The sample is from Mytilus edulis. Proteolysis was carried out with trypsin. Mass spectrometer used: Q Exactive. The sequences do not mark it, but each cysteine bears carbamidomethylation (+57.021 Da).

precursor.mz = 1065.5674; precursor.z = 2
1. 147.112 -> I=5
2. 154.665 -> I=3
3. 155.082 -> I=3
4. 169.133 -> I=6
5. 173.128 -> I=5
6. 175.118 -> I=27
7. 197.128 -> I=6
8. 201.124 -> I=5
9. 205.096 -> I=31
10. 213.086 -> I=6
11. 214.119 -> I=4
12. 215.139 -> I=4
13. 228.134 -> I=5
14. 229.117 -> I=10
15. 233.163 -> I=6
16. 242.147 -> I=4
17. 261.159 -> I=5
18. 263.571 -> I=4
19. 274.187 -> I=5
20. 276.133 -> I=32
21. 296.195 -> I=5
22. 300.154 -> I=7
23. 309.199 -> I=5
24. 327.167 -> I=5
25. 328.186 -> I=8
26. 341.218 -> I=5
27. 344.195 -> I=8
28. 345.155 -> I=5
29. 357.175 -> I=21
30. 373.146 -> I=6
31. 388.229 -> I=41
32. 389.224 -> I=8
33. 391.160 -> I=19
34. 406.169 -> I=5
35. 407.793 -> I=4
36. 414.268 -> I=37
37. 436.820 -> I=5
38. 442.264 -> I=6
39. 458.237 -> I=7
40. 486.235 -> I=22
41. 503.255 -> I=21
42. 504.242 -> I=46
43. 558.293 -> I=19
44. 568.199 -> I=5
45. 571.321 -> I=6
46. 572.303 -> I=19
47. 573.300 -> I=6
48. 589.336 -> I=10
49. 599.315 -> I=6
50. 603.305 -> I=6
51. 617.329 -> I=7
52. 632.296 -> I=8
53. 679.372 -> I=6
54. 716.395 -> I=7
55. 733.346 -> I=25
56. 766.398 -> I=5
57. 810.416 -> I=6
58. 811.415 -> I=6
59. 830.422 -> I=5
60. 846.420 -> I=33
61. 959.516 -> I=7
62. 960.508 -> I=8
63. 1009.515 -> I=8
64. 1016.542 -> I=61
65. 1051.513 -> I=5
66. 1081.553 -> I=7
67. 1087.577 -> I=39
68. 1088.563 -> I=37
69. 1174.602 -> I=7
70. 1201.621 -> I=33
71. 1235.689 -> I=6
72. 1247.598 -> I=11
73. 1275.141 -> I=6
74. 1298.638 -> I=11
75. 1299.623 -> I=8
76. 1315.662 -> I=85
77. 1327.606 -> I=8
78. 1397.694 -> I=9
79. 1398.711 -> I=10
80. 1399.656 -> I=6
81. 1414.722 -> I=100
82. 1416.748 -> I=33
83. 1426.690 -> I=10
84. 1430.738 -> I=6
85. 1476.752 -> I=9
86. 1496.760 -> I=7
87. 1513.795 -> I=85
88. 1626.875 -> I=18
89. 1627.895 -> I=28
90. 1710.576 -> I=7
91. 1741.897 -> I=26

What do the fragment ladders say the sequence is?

The uncharged mass of the precursor at m/z 1065.5674 (2+) is 2129.120 Da.

y series | from C-terminus | start H2O + H+ (19.018):
y1 175.118: +156.100 = R
y2 274.187: +99.069 = V
y3 388.229: +114.042 = N
y4 503.255: +115.026 = D
y5 632.296: +129.041 = E
y6 733.346: +101.050 = T
y7 846.420: +113.074 = L/I
y8 959.516: +113.096 = L/I
y9 1016.542: +57.026 = G
y10 1087.577: +71.035 = A
y11 1201.621: +114.044 = N
y12 1315.662: +114.041 = N
y13 1414.722: +99.060 = V
y14 1513.795: +99.073 = V
y15 1626.875: +113.080 = L/I
y16 1741.897: +115.022 = D
Difference between MH+ and the last y ion: 388.23 = unidentified residues

b-ion series, N-terminus onward, starting at 1.007 (a proton):
b2 205.096: +204.089 = a gap that could be F + G
b3 276.133: +71.037 = A
b5 504.242: +228.109 = a gap that could be D + L/I, or E + V, or M + P
b6 617.329: +113.087 = L/I
b7 716.395: +99.066 = V

Across the two ladders, b 276.133 to the complement of y 1741.897: 113.10 = L/I

So far the sequence reads <gap 204.089>ALDLVVNNAGLLTEDNVR, with masses in place of the unread parts. Leu and Ile weigh the same, so both are written L.

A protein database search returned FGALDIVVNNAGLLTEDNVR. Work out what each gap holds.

The gap of 204.089 is FG, calculated 204.090.
The peptide's calculated mass is 2129.112 Da.

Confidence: 0.99
Annotated peaks: y1 175.118 | internal LT-18 197.128 | internal LD-28 201.124 | b2 205.096 | internal VN 214.119 | internal LT 215.139 | internal LD 229.117 | internal GAL 242.147 | y2 274.187 | b3 276.133 | internal ALD 300.154 | internal DIV 328.186 | internal GALD 357.175 | y3 388.229 | b5-18 486.235 | y4 503.255 | b5 504.242 | a6 589.336 | b6-18 599.315 | b6 617.329 | y5 632.296 | b7 716.395 | y6 733.346 | y7 846.420 | y8 959.516 | y9 1016.542 | y10 1087.577 | y11 1201.621 | y12-17 1298.638 | y12 1315.662 | y13-17 1397.694 | y13 1414.722 | y14-17 1496.760 | y14 1513.795 | y15 1626.875 | y16 1741.897